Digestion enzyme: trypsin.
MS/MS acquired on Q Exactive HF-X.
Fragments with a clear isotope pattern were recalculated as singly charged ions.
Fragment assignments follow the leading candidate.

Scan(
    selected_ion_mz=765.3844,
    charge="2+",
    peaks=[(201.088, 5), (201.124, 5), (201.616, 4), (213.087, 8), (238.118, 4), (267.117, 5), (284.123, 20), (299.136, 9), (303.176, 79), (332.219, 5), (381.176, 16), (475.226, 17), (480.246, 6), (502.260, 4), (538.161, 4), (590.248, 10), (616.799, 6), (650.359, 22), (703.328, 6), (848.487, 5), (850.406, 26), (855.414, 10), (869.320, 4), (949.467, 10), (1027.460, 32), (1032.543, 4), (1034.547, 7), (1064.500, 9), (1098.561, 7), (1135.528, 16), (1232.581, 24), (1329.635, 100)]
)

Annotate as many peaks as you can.
y2+ +QR 303.176; y4+ +GD 475.226; y5+ +D 590.248; y6+ +I 703.328; y7+ +F 850.406; y8+ +V 949.467; y9+ +D 1064.500; y10+ +A 1135.528; y11+ +P 1232.581; y11++ 616.799; y12+ +P 1329.635; b2+ +VT 201.124; int PAD 284.123; int PPAD 381.176; int PPADV 480.246

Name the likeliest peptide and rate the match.
VTPPADVFIDGDQR
How sure: 99%
Other contenders: nothing close

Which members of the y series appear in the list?
y2, y4, y5, y6, y7, y8, y9, y10, y11 and y12.

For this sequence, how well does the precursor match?
Taking 765.3834 as the calculated m/z, the error equals +1.4 ppm.

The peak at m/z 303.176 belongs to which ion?
The identity of the m/z 303.176 peak is y2+: the last 2 residues (QR), charge 1+.